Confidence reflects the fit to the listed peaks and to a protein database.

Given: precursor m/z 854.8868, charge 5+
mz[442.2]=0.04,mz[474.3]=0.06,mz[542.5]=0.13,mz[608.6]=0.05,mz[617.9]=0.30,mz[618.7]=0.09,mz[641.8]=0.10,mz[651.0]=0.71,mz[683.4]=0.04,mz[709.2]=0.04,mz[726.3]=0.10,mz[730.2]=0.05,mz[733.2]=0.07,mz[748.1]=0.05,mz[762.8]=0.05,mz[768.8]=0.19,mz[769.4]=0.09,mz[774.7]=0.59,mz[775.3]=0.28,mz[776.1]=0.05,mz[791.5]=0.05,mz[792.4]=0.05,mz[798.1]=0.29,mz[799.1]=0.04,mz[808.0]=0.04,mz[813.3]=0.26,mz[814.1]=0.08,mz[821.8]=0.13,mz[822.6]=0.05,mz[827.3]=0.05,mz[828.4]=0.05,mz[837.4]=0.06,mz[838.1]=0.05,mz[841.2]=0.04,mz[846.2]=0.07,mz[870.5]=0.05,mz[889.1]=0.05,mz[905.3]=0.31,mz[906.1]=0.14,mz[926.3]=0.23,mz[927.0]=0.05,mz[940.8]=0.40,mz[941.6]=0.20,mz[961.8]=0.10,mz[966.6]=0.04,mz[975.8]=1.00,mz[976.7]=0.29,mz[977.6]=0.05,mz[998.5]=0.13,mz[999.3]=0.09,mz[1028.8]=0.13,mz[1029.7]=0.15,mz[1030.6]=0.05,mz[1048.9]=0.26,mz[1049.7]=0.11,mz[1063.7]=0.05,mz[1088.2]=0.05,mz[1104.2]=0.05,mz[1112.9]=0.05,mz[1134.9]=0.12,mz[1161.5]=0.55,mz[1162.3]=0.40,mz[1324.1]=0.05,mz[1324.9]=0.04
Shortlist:
1. [+304.2071]-K[+304.2071]K[+304.2071]PTQEPEVPQTDAPSLRPIFGAPLADAVER (90%)
Chemical formula: C173[13C]21H316N44[15N]6O56
Error: +0.8 ppm
Intensity explained: 43%
Cleavages seen: 9 of 30
Order not fixed by the main ion series: K1-E8, P10-Q11, T12-D13, P15-S16, L17-F21, G22-A23, P24-D27, A28-R31
Marked peaks: 474.3 y4 | 542.5 y15+++ | 774.7 y22+++ | 813.3 y15++ or b6++ | 870.5 y8 | 905.3 y17++ | 926.3 b8++ | 940.8 y18++ | 975.8 b9++ | 998.5 y10 | 999.3 y10 M+1 | 1048.9 y20++ | 1088.2 b11++ | 1161.5 y22++

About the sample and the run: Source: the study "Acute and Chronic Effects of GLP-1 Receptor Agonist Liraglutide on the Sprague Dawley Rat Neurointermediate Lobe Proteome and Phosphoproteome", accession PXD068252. The biological source of the sample is Rattus norvegicus. Proteins were subjected to digestion with trypsin. Setup: Orbitrap Fusion Lumos, CID. Fragment m/z values are accurate only to about 0.5.